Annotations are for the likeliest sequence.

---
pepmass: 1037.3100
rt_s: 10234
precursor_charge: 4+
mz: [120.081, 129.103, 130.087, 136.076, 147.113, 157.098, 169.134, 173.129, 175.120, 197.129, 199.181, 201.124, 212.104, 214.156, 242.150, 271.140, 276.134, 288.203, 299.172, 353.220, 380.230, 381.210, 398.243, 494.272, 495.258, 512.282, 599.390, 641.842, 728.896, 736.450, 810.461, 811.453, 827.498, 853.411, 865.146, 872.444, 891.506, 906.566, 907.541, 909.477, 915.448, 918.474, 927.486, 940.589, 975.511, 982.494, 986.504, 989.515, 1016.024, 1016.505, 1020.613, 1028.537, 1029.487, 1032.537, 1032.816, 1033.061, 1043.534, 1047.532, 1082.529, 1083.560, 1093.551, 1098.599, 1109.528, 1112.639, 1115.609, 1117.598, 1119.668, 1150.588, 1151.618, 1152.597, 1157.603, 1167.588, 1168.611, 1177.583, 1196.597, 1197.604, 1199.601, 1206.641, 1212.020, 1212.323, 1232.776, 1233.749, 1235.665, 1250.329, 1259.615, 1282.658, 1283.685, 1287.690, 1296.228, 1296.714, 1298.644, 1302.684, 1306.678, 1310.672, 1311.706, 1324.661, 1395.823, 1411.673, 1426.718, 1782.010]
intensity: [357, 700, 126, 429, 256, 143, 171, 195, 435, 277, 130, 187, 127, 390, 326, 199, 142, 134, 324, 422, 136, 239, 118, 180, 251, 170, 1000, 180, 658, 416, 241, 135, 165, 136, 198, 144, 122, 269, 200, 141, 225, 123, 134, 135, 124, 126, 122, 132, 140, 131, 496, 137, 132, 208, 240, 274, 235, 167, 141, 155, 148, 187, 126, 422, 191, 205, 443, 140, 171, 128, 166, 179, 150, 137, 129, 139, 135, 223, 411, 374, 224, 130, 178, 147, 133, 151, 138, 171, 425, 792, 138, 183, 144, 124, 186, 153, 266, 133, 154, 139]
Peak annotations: 136.076 imm Y, 175.120 y1+, 214.156 a2+, 242.150 b2+, 271.140 int GVN, 288.203 y2+, 299.172 b3+, 380.230 b4-H2O+, 381.210 b4-NH3+, 398.243 b4+, 494.272 b5-H2O+, 495.258 b5-NH3+, 512.282 b5+, 599.390 y5+, 736.450 y6+, 891.506 y16++, 906.566 y8+, 1020.613 y9+, 1032.816 p-NH3++++, 1033.061 p-NH3++++ isotope, 1119.668 y10+, 1287.690 y25-NH3++, 1296.228 y25++, 1310.672 b27-NH3++, 1395.823 y12+, 1426.718 b14+, 1782.010 y16+
Call: QLGVNPSTTGTQELKPGLEGSLGVGDTLYLVNGLHPLTLR via the M+1 peak
Certainty: 0.85
Calculated mass: 4144.2168 Da
Intensity explained: 35%
Backbone bonds with an ion: 15 of 39
Taxon: Homo sapiens
Observed mass: 4145.211 Da (M+1 peak)
Residues whose order the peaks leave open: Q1-L2, P6-L14, P16-V24, G25-L28, Y29-L30, G33-L34, P36-T38

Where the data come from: The specimen is from Homo sapiens. Sample conditions: run type: fraction series; strain: HEK293; material: cells; dose: 250 µg peptide; fraction: 04. Protease used: trypsin. The method of fragmentation was HCD.